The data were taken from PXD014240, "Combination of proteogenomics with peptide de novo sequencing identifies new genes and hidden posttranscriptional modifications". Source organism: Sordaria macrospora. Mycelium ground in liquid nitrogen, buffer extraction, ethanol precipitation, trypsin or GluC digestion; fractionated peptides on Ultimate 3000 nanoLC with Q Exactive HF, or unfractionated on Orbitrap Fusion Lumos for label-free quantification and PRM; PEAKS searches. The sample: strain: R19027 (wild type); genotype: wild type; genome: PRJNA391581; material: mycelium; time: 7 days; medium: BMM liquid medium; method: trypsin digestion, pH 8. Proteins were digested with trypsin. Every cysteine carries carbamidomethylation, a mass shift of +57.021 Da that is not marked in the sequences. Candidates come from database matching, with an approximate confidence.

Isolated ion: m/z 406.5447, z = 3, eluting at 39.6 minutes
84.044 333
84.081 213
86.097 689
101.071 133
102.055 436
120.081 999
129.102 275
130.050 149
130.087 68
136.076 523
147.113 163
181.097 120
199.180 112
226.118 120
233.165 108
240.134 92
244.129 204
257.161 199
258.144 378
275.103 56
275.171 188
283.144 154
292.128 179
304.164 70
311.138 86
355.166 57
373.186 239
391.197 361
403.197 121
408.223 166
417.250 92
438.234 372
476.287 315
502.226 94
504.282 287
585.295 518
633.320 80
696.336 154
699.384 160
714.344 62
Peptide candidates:
* DKFIEFYQK (confidence 99%)
Mods: none
Chemical formula: C59H84N12O16
Source protein: Uncharacterized protein (SMACR_12071, A0A8S8ZY69)
Protein positions: 417-425
Precursor neutral mass: 1216.612 Da
Ion assignments: 84.044 -> imm. E-H2O, 84.081 -> imm. K-NH3, 86.097 -> imm. L/I, 101.071 -> imm. Q, 102.055 -> imm. E, 120.081 -> imm. F, 129.102 -> y1-H2O, 130.087 -> y1-NH3, 136.076 -> imm. Y, 147.113 -> y1, 226.118 -> b2-H2O, 244.129 -> b2, 257.161 -> y2-H2O, 258.144 -> y2-NH3, 275.171 -> y2, 283.144 -> int FY-CO, 292.128 -> int YQ, 311.138 -> int FY, 373.186 -> b3-H2O, 391.197 -> b3, 438.234 -> y3, 476.287 -> a4, 504.282 -> b4, 633.320 -> b5, 696.336 -> y5-H2O, 714.344 -> y5